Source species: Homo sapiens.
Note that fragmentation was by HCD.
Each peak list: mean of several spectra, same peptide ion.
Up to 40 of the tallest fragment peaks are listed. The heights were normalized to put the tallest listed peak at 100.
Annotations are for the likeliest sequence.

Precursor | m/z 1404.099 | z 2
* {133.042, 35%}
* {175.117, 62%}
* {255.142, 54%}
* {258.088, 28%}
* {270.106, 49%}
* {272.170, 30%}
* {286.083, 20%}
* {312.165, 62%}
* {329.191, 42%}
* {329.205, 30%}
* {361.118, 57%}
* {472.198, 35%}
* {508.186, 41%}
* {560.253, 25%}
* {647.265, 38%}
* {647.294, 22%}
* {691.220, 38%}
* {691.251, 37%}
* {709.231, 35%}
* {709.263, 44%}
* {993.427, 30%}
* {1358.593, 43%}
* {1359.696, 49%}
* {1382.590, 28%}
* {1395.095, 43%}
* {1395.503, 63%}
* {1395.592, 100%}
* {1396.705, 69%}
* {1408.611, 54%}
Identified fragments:
- y1 +R, 175.117
- y2 +P, 272.170
- y3 +G, 329.191
- y5 +AC[Carbamidomethyl], 560.253
- y6 +S, 647.294
- y9 +SC[Carbamidomethyl]V, 993.427
- y13, 1408.611
- b3 +[Acetyl]-TC[Carbamidomethyl]G, 361.118
- b4 +F, 508.186
- b6 +NS, 709.263
- y2-NH3, 255.142
- y3-NH3, 312.165
- y4-NH3, 472.198
- b2-H2O, 286.083
- b6-H2O, 691.251
- prec-H2O^2+, 1395.095
- prec-NH3^2+, 1395.592
- immonium C(cam), 133.042
Possible peptides:
- [Acetyl]-TC[Carbamidomethyl]GFNSIGC[Carbamidomethyl]GFRPGNFSC[Carbamidomethyl]VSAC[Carbamidomethyl]GPR (confidence 90%)
Mods: acetylation on the N-terminus, carbamidomethylation on C2, carbamidomethylation on C9, carbamidomethylation on C18 and carbamidomethylation on C22
Formula: C116H175N37O37S4
Monoisotopic mass: 2806.1832 Da
Order taken from the database: T1-G3, N5-S6, I7-R12, P13-F16, S17-V19, A21-C22